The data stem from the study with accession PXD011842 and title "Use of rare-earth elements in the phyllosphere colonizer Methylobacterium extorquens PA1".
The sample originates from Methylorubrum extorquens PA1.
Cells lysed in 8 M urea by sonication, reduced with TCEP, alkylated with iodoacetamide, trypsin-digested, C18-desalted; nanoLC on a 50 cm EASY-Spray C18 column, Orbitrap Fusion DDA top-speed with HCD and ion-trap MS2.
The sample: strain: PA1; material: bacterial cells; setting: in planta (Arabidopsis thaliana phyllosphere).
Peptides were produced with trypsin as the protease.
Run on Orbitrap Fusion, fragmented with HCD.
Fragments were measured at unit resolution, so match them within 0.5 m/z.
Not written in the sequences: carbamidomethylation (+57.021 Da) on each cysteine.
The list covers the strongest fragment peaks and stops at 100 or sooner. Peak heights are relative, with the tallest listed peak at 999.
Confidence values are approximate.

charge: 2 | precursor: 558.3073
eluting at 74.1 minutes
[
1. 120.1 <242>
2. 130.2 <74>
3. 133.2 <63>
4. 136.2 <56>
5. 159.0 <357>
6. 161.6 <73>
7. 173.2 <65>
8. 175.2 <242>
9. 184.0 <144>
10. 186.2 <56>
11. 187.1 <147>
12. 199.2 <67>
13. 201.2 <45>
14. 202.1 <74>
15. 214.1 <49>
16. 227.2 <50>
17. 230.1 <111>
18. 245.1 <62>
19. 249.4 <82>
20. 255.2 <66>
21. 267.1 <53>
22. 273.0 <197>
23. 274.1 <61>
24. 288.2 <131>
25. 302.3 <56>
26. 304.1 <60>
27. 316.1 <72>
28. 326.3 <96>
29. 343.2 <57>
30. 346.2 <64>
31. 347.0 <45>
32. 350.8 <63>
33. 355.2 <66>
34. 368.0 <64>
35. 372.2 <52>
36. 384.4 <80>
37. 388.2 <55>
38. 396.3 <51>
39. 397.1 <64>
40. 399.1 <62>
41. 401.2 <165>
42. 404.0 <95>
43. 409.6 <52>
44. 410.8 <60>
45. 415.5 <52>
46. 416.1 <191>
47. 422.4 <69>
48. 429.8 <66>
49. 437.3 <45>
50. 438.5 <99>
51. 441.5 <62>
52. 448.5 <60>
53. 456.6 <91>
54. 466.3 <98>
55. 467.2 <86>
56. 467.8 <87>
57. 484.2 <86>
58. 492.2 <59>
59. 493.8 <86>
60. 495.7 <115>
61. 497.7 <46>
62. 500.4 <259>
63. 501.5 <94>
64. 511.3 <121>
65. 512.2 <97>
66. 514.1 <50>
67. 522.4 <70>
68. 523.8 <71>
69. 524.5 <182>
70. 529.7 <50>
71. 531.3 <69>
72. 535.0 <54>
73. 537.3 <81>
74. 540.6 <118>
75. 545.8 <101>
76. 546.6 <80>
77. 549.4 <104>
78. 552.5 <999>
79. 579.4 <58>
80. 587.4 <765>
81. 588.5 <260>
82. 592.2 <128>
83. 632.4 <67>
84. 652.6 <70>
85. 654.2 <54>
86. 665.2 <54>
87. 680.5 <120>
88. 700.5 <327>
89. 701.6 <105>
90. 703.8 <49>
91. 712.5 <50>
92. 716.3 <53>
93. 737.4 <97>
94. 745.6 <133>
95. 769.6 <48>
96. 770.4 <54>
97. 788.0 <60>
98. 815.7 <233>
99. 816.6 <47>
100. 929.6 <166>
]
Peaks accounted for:
m/z 175.2: y1
m/z 288.2: y2
m/z 401.2: y3
m/z 500.4: y4
m/z 587.4: y5
m/z 700.5: y6
m/z 929.6: y8
m/z 187.1: b2
m/z 416.1: b4
m/z 399.1: b4-NH3
m/z 511.3: b5-H2O
m/z 159.0: a2
m/z 388.2: a4
m/z 549.4: precursor-H2O 2+
m/z 501.5: y4 13C
m/z 588.5: y5 13C
m/z 701.6: y6 13C
Rank 1: DANDLSVLLR, probability 99%
Elemental formula: C47H82N14O17
Precursor mass error: +1.6 ppm
Matched intensity: 32%
Stretches of unproven order: D1-A2, N3-D4